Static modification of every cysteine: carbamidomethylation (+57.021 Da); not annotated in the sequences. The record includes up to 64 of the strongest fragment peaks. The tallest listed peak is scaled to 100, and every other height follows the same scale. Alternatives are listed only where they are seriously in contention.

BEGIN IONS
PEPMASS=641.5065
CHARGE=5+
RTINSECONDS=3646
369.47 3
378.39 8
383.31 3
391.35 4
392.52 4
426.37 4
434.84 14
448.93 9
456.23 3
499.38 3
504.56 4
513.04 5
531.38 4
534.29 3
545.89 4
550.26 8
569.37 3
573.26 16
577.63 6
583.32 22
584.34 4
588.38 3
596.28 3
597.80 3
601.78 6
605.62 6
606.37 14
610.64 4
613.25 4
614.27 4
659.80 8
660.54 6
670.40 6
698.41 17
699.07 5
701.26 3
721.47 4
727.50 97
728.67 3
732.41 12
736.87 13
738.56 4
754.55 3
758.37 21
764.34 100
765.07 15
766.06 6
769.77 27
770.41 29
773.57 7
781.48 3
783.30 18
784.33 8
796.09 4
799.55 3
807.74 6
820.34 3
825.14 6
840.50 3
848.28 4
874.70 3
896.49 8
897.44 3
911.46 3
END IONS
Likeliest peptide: LFGHSQLLQSDDDVGDHQPFAN[Deamidated]AHDVLAR (confidence 0.60); alternatively LFGHSQLLQSDDDVGDHQ[Deamidated]PFANAHDVLAR (confidence 0.20); alternatively LFGHSQLLQ[Deamidated]SDDDVGDHQPFANAHDVLAR (confidence 0.05)
Positional isomers that this scan does not fully resolve.
Precursor neutral mass: 3202.496 Da
Marked peaks under the best match: 448.93 [b8(2+) or y8(2+)]; 550.26 [y15(3+)]; 573.26 [y5]; 583.32 [y16(3+)]; 606.37 [y11(2+)]; 698.41 [y19(3+)]; 727.50 [y20(3+)]; 781.48 [y7]; 783.30 [b7]; 784.33 [b7 iso1]

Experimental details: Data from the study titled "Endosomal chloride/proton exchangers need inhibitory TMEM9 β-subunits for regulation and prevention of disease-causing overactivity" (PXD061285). Sample origin: Mus musculus. Proteins were proteolysed with trypsin. Spectra were recorded on LTQ Orbitrap Elite using CID fragmentation. The fragment scans are low resolution (about ±0.5 m/z).